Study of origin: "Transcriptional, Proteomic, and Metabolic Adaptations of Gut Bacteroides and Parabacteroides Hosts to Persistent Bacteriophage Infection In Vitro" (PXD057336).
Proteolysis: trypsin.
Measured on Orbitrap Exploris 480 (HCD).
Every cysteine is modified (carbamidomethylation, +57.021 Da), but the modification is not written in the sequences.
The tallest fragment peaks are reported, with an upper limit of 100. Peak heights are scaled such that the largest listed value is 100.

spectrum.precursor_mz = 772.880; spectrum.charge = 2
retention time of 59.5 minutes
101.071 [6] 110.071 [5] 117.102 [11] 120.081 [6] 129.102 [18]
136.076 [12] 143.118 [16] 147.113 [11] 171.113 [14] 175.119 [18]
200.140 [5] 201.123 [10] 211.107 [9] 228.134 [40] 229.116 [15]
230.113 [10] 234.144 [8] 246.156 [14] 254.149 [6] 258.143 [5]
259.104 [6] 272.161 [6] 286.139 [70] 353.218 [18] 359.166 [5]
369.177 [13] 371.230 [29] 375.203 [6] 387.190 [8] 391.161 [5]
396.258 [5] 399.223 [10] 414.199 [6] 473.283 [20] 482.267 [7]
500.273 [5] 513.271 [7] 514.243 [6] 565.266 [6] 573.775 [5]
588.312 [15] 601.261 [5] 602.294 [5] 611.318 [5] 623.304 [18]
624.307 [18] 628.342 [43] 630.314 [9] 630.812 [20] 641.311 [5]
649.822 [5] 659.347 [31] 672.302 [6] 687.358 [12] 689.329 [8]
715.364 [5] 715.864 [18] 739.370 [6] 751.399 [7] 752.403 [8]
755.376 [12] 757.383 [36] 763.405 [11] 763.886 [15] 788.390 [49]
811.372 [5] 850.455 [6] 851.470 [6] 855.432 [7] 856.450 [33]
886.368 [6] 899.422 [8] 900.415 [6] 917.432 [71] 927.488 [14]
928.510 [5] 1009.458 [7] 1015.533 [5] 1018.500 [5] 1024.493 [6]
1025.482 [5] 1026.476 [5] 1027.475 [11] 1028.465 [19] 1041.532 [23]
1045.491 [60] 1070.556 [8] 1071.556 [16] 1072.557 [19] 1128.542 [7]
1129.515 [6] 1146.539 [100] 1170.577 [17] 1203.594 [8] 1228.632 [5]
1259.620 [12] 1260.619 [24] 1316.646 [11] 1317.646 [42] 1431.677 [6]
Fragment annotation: 101.071 -> immonium Q, 143.118 -> int. GL-CO, 171.113 -> int. GL, 175.119 -> y1, 201.123 -> a2, 211.107 -> b2-H2O, 229.116 -> b2, 230.113 -> int. TQ, 246.156 -> y2, 254.149 -> int. GLT-H2O, 258.143 -> a3, 272.161 -> int. GLT, 286.139 -> b3, 371.230 -> a4, 387.190 -> int. DGLT, 399.223 -> b4, 414.199 -> int. ADNI, 473.283 -> y4, 482.267 -> b5-H2O, 500.273 -> b5, 514.243 -> y9-H2O++, 565.266 -> y10-NH3++, 573.775 -> y10++, 588.312 -> y5, 630.314 -> y11++, 649.822 -> y12-H2O++, 659.347 -> y6, 739.370 -> b7-H2O, 757.383 -> b7, 763.886 -> prec-H2O++, 788.390 -> y7, 899.422 -> y8-H2O, 900.415 -> y8-NH3, 917.432 -> y8, 1027.475 -> y9-H2O, 1028.465 -> y9-NH3, 1045.491 -> y9, 1128.542 -> y10-H2O, 1129.515 -> y10-NH3, 1146.539 -> y10, 1259.620 -> y11, 1316.646 -> y12, 1431.677 -> y13
Call: LDGLTQEEADNIAR, 99%
Elemental formula: C63H105N19O26
Cleavages seen: 12 of 13
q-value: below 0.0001
Protein: Arginine--tRNA ligase (argS, A0A6N2UXY6)
Position in protein: 435-448
Protein's organism: Bacteroides intestinalis
Order not fixed by the main ion series: N11-I12
Probable second peptide in the scan: VQFENAVEPEQVR, 2+, precursor 772.89. Ions: 228.134 -> b2, 375.203 -> b3, 628.342 -> y5, 689.329 -> b6, 856.450 -> y7, 927.488 -> y8, 1041.532 -> y9, 1170.577 -> y10, 1317.646 -> y11